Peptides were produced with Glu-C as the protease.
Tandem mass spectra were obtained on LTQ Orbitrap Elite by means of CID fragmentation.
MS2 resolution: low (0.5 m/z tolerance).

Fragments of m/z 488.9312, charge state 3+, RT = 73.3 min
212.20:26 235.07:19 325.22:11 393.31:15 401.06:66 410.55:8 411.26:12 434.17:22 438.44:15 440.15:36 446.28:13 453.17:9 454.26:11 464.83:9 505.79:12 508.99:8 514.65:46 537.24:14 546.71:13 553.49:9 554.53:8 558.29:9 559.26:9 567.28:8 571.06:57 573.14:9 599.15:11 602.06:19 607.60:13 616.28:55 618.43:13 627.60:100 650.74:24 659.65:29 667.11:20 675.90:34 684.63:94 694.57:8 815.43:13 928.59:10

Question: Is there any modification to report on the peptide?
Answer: Negative.

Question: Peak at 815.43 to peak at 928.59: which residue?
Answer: For a gap of 113.16, the match is leucine or isoleucine (L/I), with residue mass 113.08.

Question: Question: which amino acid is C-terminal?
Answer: E, that is, glutamate.

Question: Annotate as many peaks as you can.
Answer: y2 +SE 235.07 | y5 +HGE 558.29 | y7 +TR 815.43 | y8 +L 928.59 | y8^2+ 464.83 | y9^2+ +V 514.65 | y10^2+ +L 571.06 | y11^2+ +L 627.60 | y12^2+ +N 684.63 | b2 +PN 212.20 | b3 +L 325.22 | b4 +L 438.44 | b5 +V 537.24 | b8^2+ +LTR 454.26 | b11^2+ +HGE 616.28 | b11^3+ 411.26 | b12^2+ +S 659.65 | b12^3+ 440.15

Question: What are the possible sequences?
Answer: PNLLVLTRHGESE (0.99)

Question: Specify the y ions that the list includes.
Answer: y2, y5, y7, y8, y9, y10, y11 and y12.